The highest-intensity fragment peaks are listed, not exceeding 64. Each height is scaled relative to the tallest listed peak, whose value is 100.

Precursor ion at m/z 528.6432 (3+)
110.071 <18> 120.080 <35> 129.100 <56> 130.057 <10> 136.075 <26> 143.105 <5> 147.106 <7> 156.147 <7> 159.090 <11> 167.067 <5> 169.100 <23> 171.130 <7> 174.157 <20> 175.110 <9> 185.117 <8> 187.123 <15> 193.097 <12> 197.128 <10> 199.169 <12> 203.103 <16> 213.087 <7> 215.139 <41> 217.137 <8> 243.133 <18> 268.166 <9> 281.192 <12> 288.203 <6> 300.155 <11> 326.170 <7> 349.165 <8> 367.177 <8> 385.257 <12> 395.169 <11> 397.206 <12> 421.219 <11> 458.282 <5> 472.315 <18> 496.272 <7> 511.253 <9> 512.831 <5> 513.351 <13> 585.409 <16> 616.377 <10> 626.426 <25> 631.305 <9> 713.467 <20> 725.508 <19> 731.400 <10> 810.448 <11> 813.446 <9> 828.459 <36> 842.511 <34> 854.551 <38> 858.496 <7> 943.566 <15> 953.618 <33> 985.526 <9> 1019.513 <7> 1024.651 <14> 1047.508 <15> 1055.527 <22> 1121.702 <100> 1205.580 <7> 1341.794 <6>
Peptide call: LEGYPAVEVIKPLR - 99%
Modified residues: none
Error: -0.3 ppm
Matched intensity: 39%
Backbone bonds with an ion: 11 of 13
Neutral mass: 1582.908 Da
Order not shown by the fragments: L1-E2, L13-R14
Fragment matches:
1121.702	y10
215.139	a2
854.551	y7
953.618	y8
136.075	imm Y
626.426	y5
725.508	y6
243.133	b2
1024.651	y9
513.351	y4
385.257	y3
397.206	PAVE internal
300.155	b3
268.166	PAV internal
631.305	b6
1341.794	y12
288.203	y2
512.831	y9++

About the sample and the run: Protein digestion was performed with trypsin.